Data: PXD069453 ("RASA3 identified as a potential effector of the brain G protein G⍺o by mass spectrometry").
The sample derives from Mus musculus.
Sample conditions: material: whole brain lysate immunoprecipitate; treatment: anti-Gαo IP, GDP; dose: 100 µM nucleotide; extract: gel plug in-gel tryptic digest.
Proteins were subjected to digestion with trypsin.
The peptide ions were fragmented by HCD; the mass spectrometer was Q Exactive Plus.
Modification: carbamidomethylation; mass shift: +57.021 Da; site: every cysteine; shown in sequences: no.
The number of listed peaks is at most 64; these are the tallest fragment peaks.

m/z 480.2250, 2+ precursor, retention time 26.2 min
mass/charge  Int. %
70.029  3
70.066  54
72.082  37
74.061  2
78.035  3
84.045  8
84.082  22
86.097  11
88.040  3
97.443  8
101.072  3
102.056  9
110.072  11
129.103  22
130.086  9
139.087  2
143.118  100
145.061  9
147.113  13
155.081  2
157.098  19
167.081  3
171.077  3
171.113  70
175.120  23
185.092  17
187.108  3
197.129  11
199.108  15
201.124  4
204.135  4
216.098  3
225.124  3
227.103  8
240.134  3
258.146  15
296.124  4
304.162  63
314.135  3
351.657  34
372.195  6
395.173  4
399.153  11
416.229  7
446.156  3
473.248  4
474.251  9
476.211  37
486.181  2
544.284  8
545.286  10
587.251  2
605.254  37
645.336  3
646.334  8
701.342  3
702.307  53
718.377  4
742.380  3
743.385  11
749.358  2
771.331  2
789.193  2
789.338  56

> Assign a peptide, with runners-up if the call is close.
* AVSPEGDER (99%)

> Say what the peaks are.
70.066: immonium P, 72.082: immonium V, 84.045: immonium E-H2O, 88.040: immonium D, 102.056: immonium E, 143.118: a2, 157.098: internal SP-CO, 167.081: internal SP-H2O, 171.113: b2, 175.120: y1, 185.092: internal SP, 187.108: internal VS, 199.108: internal PE-CO, 227.103: internal PE, 240.134: b3-H2O, 258.146: b3, 296.124: internal SPE-H2O, 304.162: y2, 314.135: internal SPE, 351.657: y6²⁺, 395.173: y7²⁺, 399.153: internal PEGD, 476.211: y4, 605.254: y5, 702.307: y6, 771.331: y7-H2O, 789.338: y7

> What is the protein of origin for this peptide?
Rho GTPase-activating protein 32 (Arhgap32, Q811P8), residues 1821 to 1829.

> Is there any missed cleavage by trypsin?
There are none.

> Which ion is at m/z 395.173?
It is y7²⁺ at m/z 395.173: the last 7 residues (SPEGDER), charge 2+.